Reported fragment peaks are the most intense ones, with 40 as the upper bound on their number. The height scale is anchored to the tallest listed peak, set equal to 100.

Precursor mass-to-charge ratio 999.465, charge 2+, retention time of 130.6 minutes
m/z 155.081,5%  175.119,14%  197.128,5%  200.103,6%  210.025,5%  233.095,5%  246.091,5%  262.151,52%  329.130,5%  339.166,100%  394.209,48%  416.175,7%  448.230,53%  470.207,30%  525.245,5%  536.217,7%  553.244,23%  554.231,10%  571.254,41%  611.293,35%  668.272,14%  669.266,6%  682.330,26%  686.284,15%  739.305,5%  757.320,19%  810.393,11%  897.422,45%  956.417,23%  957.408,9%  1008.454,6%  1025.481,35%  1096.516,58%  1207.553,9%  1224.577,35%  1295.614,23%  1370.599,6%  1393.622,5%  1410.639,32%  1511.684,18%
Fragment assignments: 175.119: y1 +R, 262.151: y2 +S, 448.230: y3 +W, 611.293: y4 +Y, 682.330: y5 +A, 810.393: y6 +Q, 897.422: y7 +S, 1025.481: y8 +Q, 1096.516: y9 +A, 1224.577: y10 +Q, 1295.614: y11 +A, 1410.639: y12 +D, 1511.684: y13 +T, 1008.454: y8-NH3, 1207.553: y10-NH3, 1393.622: y12-NH3, 339.166: b3-NH3, 470.207: b4-NH3, 571.254: b5-NH3, 686.284: b6-NH3, 757.320: b7-NH3, 956.417: b9-NH3, 1370.599: b13-NH3, 200.103: int(AQ), 233.095: int(MT), 246.091: int(NM), 416.175: int(TDAQ)
Proposed peptide: QLNMTDAQAQSQAYWSR, 0.99
Elemental formula: C84H128N26O29S; Theoretical neutral mass: 1996.9061 Da; Bonds covered: 13 of 16; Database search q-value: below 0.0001; Measured neutral mass: 1996.915 Da; Order not shown by the fragments: Q1-M4

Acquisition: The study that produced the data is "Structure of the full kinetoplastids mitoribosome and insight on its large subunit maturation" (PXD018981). Species listed for the study: Leishmania tarentolae and Trypanosoma cruzi cruzi. The digestion used trypsin. Tandem mass spectra were obtained on Q Exactive.